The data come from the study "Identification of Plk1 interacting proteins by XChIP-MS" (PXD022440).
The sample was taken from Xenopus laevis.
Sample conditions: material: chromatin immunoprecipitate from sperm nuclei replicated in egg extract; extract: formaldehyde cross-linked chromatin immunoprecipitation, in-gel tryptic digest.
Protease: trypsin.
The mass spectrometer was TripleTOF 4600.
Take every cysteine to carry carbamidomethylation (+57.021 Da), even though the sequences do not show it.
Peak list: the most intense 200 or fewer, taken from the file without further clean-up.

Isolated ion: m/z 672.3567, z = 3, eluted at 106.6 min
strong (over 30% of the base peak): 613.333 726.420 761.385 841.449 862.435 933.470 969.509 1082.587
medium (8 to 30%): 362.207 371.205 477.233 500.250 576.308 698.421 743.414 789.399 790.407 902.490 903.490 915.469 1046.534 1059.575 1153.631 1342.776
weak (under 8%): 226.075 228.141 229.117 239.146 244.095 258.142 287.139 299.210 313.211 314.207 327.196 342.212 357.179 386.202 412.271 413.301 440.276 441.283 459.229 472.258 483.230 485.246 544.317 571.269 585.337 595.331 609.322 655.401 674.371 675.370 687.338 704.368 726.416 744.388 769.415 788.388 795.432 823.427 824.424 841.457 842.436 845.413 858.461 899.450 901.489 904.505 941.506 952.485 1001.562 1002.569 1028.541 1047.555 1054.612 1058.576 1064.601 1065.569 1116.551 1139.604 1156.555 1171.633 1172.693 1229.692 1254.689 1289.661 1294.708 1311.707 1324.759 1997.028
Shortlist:
  RVDELLDQLATGQVDSQK (confidence 99%)
Mods: none; Calculated mass: 2014.0331 Da; Error: +7.5 ppm; Intensity explained: 64%; Backbone bonds with an ion: 13 of 17; Neutral mass: 2014.048 Da; Residues the ladder does not order: R1-D3, S16-K18
Identified fragments:
b2-NH3: 239.146
internal DQ: 244.095
y2-NH3: 258.142
internal TGQ: 287.139
internal LDQ: 357.179
y3: 362.207
b3: 371.205
y4-H2O: 459.229
a4: 472.258
y4: 477.233
b4-NH3: 483.230
b4: 500.250
y5: 576.308
a5: 585.337
b5-H2O: 595.331
b5: 613.333
y6-NH3: 687.338
a6: 698.421
y6: 704.368
b6: 726.416
y7: 761.385
b7-H2O: 823.427
b7-H2O 13C: 824.424
b7: 841.449
y8-NH3: 845.413
y8: 862.435
y9-H2O: 915.469
y9: 933.470
b8-NH3: 952.485
b8: 969.509
y10-H2O: 1028.541
y10: 1046.534
b9-H2O: 1064.601
b9-NH3: 1065.569
b9: 1082.587
b10: 1153.631
b11: 1254.689
y12: 1289.661
b12: 1311.707